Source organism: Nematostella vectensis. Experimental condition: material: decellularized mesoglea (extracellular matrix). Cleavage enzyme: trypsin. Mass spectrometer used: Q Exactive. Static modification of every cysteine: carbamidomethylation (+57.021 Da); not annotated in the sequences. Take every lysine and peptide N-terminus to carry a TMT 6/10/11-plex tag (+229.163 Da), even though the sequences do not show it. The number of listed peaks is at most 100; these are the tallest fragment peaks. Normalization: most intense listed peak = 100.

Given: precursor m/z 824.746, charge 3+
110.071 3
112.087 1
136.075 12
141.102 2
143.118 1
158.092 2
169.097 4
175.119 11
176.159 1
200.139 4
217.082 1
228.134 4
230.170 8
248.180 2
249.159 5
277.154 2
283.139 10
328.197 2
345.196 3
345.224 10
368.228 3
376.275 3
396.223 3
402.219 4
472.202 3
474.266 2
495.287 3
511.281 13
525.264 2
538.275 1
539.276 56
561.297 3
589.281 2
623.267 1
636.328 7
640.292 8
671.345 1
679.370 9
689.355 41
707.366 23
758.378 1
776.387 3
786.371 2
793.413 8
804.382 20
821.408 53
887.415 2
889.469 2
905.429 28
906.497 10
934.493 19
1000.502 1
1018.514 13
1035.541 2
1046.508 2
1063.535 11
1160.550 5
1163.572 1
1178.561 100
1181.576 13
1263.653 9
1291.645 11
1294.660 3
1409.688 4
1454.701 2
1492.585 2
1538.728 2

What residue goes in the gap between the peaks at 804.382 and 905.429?
A difference of 101.047 is observed; it matches threonine (T), residue mass 101.048.

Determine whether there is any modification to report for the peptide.
Yep: deamidation on N14.

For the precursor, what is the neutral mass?
2471.216 Da, the result of (m/z minus 1.00728) times 3.

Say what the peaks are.
1178.561 [b_9], 539.276 [b_3], 821.408 [b_6], 689.355 [y_7], 905.429 [y_9], 707.366 [b_5], 804.382 [y_8], 934.493 [b_7], 1181.576 [y_11], 1018.514 [y_10], 511.281 [a_3], 136.075 [imm Y], 175.119 [y_1], 1063.535 [b_8], 1291.645 [b_10], 345.224 [y_3], 283.139 [internal PAN], 906.497 [a_7], 1263.653 [a_10], 679.370 [a_5], 640.292 [internal PANIED], 793.413 [a_6], 230.170 [cleaved tag], 636.328 [b_4], 249.159 [internal IY-28], 1160.550 [b_9-18], 402.219 [b_2], 200.139 [internal NI-28], 228.134 [internal NI], 1409.688 [y_13], 169.097 [internal PA], 345.196 [b_1], 396.223 [internal PANI], 472.202 [internal NIED], 110.071 [imm H], 561.297 [y_5], 1294.660 [y_12], 525.264 [internal PANIE], 141.102 [internal PA-28], 277.154 [internal IY], 1454.701 [b_11], 1538.728 [y_14], 786.371 [y_8-18], 887.415 [y_9-18], 158.092 [y_1-17], 1046.508 [b_8-17], 328.197 [y_3-17], 474.266 [y_4], 1035.541 [a_8], 217.082 [internal TN[Deamidated]], 1163.572 [y_11-18], 671.345 [y_7-18], 1000.502 [y_10-18], 112.087 [imm R-17]

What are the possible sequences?
DGHPANIEDIYLTN[Deamidated]GASEGIR (99%)

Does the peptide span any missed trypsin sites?
Missed sites: 0.